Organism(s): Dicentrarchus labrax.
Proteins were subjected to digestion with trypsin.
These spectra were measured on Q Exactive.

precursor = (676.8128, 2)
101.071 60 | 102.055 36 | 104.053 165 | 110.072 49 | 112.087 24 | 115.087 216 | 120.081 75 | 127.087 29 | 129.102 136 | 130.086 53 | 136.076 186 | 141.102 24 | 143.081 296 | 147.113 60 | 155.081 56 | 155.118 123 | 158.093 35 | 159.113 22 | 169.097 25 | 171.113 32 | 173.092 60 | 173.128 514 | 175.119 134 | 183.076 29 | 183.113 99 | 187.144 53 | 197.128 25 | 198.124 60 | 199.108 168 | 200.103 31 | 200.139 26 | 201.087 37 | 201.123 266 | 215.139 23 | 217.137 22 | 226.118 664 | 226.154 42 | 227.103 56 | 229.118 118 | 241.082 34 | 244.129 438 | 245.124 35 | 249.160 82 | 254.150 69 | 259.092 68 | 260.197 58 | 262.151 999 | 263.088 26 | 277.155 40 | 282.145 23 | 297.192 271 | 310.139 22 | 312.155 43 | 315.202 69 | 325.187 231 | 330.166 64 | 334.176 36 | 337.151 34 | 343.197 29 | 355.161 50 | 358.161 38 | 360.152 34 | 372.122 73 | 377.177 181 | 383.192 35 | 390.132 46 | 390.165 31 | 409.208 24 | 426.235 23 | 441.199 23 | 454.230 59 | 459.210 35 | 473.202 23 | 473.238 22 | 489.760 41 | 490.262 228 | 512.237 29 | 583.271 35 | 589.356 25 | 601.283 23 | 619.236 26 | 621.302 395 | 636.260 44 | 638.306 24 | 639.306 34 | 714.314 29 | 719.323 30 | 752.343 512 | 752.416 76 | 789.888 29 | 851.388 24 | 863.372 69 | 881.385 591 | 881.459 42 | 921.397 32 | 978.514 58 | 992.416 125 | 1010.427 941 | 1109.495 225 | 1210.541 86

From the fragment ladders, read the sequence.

The precursor at m/z 676.8128 with charge 2+ has a neutral mass of 1351.611 Da.

y ions, from the C-terminus, starting at water plus a proton (19.018):
y1 175.119: +156.101 = R
y2 262.151: +87.032 = S
y3 377.177: +115.026 = D
y4 490.262: +113.085 = L/I
y5 621.302: +131.040 = M
y6 752.343: +131.041 = M
y7 881.385: +129.042 = E
y8 1010.427: +129.042 = E
y9 1109.495: +99.068 = V
y10 1210.541: +101.046 = T
Remaining mass between the last y ion and MH+: 142.08 = possibly A + A

Reading from the N-terminal end, the b series starts at a proton (1.007):
b2 143.081: +142.074 = possibly A + A
b3 244.129: +101.048 = T
b4 343.197: +99.068 = V
b6 601.283: +258.086 = possibly E + E

Result: <142.074>TVEEMMLDSR, incomplete where a mass is shown. Leu and Ile weigh the same, so both are written L.

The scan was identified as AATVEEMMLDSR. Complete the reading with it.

The gap of 142.074 is AA, calculated 142.074.
Its calculated mass is 1351.611 Da, and the precursor gives 1351.611.

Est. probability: 0.99
What each peak is: [(102.055, "imm E"), (104.053, "imm M"), (112.087, "imm R-NH3"), (115.087, "a2+"), (143.081, "b2+"), (155.081, "internal AT-H2O"), (158.093, "y1-NH3+"), (173.092, "internal AT"), (173.128, "internal TV-CO"), (175.119, "y1+"), (183.113, "internal TV-H2O"), (201.123, "internal TV"), (226.118, "b3-H2O+"), (229.118, "internal VE"), (241.082, "internal EE-H2O"), (244.129, "b3+"), (245.124, "y2-NH3+"), (259.092, "internal EE"), (262.151, "y2+"), (263.088, "internal MM"), (312.155, "internal TVE-H2O"), (315.202, "a4+"), (325.187, "b4-H2O+"), (330.166, "internal TVE"), (343.197, "b4+"), (358.161, "internal VEE"), (360.152, "y3-NH3+"), (372.122, "internal EEM-H2O"), (377.177, "y3+"), (390.132, "internal EEM"), (441.199, "y7++"), (454.230, "b5-H2O+"), (459.210, "internal TVEE"), (473.238, "y4-NH3+"), (490.262, "y4+"), (583.271, "b6-H2O+"), (601.283, "b6+"), (621.302, "y5+"), (714.314, "b7-H2O+"), (752.343, "y6+"), (881.385, "y7+"), (992.416, "y8-H2O+"), (1010.427, "y8+"), (1109.495, "y9+"), (1210.541, "y10+")]